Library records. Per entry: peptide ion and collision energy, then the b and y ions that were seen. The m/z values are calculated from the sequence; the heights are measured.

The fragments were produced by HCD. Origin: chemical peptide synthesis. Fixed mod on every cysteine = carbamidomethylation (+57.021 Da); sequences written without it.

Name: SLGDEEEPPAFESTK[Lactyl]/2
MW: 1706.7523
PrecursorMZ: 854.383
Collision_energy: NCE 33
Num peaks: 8
201.12 22 b2
258.14 6 b3
373.17 12 b4
502.21 10 b5
631.26 5 b6
1077.51 76 y9
1172.51 4 b11
1206.55 100 y10

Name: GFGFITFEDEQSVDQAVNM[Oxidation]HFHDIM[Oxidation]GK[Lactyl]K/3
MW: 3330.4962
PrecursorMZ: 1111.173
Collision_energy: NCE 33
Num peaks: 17
147.11 17 y1
205.10 52 b2
262.12 100 b3
347.23 17 y2
404.25 24 y3
409.19 36 b4
551.29 15 y4
623.32 7 b6
664.37 17 y5
779.40 13 y6
916.46 16 y7
937.93 6 y15++
987.46 7 y16++
1063.52 10 y8
1200.58 12 y9
1461.66 12 y11
1560.73 8 y12

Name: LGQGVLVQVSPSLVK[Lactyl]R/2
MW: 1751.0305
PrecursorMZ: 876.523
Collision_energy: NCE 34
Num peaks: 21
171.11 7 b2
175.12 18 y1
299.17 9 b3
356.19 12 b4
375.24 5 y2
455.26 14 b5
474.30 4 y3
568.35 6 b6
587.39 2 y4
649.40 2 y11++
667.41 3 b7
674.42 2 y5
771.47 34 y6
795.47 3 b8
858.50 71 y7
957.57 52 y8
1085.63 100 y9
1184.70 76 y10
1297.78 82 y11
1396.85 6 y12
1453.87 14 y13